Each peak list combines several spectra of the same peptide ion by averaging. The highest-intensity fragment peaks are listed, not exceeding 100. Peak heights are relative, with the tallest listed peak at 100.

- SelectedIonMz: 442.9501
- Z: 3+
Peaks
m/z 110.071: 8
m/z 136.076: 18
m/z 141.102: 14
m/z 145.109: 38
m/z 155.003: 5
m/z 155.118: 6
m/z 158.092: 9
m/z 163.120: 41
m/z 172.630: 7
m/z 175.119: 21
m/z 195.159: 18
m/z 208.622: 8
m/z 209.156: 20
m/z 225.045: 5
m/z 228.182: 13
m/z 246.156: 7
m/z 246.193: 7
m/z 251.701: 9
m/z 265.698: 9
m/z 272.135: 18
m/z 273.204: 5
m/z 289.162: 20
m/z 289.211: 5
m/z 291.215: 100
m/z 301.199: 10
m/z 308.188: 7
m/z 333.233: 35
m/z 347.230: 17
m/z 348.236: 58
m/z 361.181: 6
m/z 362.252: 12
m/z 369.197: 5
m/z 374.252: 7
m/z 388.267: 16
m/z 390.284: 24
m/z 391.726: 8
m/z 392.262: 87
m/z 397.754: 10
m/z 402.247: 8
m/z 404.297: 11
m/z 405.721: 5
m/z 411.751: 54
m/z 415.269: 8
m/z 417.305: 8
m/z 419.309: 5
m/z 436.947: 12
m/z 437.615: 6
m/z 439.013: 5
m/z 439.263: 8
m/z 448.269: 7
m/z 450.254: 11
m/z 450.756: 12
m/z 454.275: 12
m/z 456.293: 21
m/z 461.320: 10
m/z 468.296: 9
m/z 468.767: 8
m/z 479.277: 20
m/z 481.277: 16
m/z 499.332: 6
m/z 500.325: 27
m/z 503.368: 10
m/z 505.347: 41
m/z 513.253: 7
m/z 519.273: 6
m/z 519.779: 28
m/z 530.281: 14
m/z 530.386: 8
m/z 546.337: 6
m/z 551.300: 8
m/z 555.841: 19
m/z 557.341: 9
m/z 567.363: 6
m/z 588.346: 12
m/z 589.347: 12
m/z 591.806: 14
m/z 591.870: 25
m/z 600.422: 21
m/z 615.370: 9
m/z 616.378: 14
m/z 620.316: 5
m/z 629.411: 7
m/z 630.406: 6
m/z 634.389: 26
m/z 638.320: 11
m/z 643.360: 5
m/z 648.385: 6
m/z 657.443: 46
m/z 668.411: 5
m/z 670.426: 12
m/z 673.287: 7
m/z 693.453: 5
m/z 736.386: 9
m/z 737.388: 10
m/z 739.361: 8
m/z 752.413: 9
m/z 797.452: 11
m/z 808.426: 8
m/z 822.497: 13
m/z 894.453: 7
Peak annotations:
  291.215 y1
  392.262 y2
  505.347 y3
  634.389 y4
  797.452 y5
  417.305 b1
  209.156 b1++
  530.386 b2
  265.698 b2++
  693.453 b3
  347.230 b3++
  822.497 b4
  411.751 b4++
  468.296 b5++
  273.204 y1-H2O
  374.252 y2-H2O
  616.378 y4-H2O
  436.947 precursor-H2O+++
  519.273 internal LYEI
  136.076 Y immonium
  145.109 intact tag
Putative IDs:
1) [+144.1021]-K[+144.1021]LYEITK[+144.1021] | 99%
Theoretical neutral mass: 1325.8284 Da
Backbone bonds with an ion: 6 of 6

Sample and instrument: Organism: Plasmodium falciparum. These are HCD spectra.